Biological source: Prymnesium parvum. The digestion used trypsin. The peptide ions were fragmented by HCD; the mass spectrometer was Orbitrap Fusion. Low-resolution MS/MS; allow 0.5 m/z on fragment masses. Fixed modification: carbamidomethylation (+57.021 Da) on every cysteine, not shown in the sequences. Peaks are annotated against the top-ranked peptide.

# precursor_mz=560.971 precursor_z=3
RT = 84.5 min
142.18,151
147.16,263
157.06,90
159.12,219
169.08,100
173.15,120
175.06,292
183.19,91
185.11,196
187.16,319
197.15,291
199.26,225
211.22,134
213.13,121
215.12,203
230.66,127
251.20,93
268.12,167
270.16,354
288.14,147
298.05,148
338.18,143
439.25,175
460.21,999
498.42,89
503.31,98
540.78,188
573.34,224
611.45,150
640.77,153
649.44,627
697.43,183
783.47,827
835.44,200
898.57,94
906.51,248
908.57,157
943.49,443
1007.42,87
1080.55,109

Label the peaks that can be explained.
a2+ 147.16 | b2-H2O+ or y1-H2O+ 157.06 | y1+ or b2+ 175.06 | y4++ 230.66 | b3-H2O+ 270.16 | b3+ 288.14 | y4+ 460.21 | b9++ 498.42 | y9++ 540.78 | y5+ 573.34 | b11++ 611.45 | y11++ 640.77 | y12++ 697.43 | y7+ 783.47 | b8+ 898.57 | y8+ 943.49 | y9+ 1080.55

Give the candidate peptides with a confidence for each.
SSIISLHCPLLPSTR
Certainty: secure, 99%
Lower-ranked matches: n/a

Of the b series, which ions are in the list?
b3, b8, b9 and b11.

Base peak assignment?
It is y4+ at m/z 460.21: the last 4 residues (PSTR), charge 1+.

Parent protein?
D-lactate dehydrogenase (AB1Y20_007497, A0AB34IZ01), residues 219 to 233.